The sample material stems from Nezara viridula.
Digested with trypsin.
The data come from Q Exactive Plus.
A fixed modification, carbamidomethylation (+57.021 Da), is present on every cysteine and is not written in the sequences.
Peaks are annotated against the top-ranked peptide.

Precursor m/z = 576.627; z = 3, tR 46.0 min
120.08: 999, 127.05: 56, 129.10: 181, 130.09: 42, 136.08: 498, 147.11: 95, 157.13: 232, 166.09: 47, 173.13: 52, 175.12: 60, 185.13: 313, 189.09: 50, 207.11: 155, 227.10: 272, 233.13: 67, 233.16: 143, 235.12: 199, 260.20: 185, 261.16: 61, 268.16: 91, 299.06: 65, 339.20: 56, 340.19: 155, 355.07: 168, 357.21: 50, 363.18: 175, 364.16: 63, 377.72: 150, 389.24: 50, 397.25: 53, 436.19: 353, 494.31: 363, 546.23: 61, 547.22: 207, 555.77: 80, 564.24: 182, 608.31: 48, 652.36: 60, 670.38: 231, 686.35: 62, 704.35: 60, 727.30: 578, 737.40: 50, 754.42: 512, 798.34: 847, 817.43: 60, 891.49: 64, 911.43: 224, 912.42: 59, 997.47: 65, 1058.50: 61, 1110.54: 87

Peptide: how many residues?
Length: 15 residues.

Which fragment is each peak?
120.08 [imm F], 798.34 [y6], 727.30 [y5], 136.08 [imm Y], 436.19 [y3], 185.13 [b2], 157.13 [a2], 670.38 [b7], 911.43 [y7], 547.22 [y4-NH3], 564.24 [y4], 129.10 [y1-H2O], 233.16 [internal FL-CO], 147.11 [y1], 364.16 [y5++], 1058.50 [y8], 261.16 [internal FL], 546.23 [y4-H2O], 817.43 [b8], 652.36 [b7-H2O], 357.21 [internal ALTA], 130.09 [y1-NH3]

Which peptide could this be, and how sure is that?
* LALTAAEFLAYQCEK (99%)

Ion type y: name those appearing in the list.
y1, y3, y4, y5, y6, y7 and y8.

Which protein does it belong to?
Vacuolar proton pump subunit B (NEZAVI_LOCUS13283, A0A9P0HMZ8), residues 259 to 273.

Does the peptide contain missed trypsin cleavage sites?
There are none.